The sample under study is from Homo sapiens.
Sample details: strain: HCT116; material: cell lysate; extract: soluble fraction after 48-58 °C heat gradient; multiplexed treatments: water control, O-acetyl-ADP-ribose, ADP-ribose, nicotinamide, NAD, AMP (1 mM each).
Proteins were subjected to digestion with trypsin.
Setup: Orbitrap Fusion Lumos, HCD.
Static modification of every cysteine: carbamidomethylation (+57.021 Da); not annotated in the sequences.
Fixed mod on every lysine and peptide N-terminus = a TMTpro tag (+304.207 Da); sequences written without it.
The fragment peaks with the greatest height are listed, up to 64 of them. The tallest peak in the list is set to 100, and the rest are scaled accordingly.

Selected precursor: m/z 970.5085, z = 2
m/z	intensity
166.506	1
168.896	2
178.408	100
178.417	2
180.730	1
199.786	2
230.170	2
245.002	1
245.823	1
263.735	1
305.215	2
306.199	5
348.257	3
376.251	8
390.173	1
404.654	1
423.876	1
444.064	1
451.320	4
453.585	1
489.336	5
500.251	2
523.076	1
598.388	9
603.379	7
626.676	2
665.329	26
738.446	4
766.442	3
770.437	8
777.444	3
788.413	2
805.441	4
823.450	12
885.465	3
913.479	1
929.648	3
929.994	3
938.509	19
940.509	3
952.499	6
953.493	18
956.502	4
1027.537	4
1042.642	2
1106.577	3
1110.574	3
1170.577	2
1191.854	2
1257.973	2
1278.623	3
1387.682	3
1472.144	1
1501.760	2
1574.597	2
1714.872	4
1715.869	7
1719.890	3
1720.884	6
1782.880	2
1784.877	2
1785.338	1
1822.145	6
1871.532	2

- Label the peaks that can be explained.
  451.32: y1 +K
598.39: y2 +F
770.44: y4 +GD
885.47: y5 +D
956.50: y6 +A
1027.54: y7 +A
376.25: b1 +A
489.34: b2 +I
603.38: b3 +N
766.44: b4 +Y
913.48: b5 +M(+15.99)
1170.58: b8 +AAD
1110.57: y8-CH4SO
1387.68: y10-CH4SO
1106.58: b8-CH4SO
1278.62: b10-CH4SO
348.26: a1
738.45: a4
938.51: precursor-CH4SO(2+)
305.22: whole tag

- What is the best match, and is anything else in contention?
  AINYM(+15.99)AADGDFK
How sure: confident

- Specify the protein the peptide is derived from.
  Galectin-1 (LGALS1, P09382), residues 117 to 128.

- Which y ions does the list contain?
  y1, y2, y4, y5, y6 and y7.

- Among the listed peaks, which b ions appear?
  b1, b2, b3, b4, b5 and b8.

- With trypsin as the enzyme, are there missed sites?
  No missed sites.